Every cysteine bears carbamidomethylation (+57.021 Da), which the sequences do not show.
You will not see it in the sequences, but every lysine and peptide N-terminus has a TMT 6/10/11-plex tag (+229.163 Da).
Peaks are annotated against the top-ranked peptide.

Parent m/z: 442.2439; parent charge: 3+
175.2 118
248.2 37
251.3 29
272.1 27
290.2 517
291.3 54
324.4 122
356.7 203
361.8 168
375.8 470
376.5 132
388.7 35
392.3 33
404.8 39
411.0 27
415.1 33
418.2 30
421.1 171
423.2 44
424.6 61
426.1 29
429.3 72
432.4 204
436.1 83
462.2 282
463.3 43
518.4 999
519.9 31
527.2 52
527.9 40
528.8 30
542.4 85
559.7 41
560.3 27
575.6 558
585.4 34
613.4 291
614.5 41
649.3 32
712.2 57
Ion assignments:
y1: 175.2
y2: 290.2
y6(2+): 356.7
b5(2+): 375.8
y7(2+): 392.3
b2: 429.3
b6(2+): 432.4
y4: 462.2
y4+i: 463.3
b8(2+): 518.4
b3: 542.4
b9(2+): 575.6
a4: 585.4
b4: 613.4
b4+i: 614.5
Proposed sequence: AQLAHLGDDR (confidence 99%)
Explained intensity: 73%; Cleavages seen: 7 of 9; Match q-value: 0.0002; From protein: E3 ubiquitin-protein ligase (PAPYR_5673, A0ABQ8UGX6); Neutral mass: 1323.710 Da; Stretches of unproven order: A1-Q2, G7-D8

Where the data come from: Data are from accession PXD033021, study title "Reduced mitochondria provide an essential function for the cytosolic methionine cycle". Organism: Paratrimastix pyriformis. The sample: material: cells; tmt channels: differential centrifugation subcellular fractions (LOPIT). Proteins were digested with trypsin. Peptides were fragmented with CID and the spectra were recorded on Orbitrap Fusion. Fragments were measured at unit resolution, so match them within 0.5 m/z.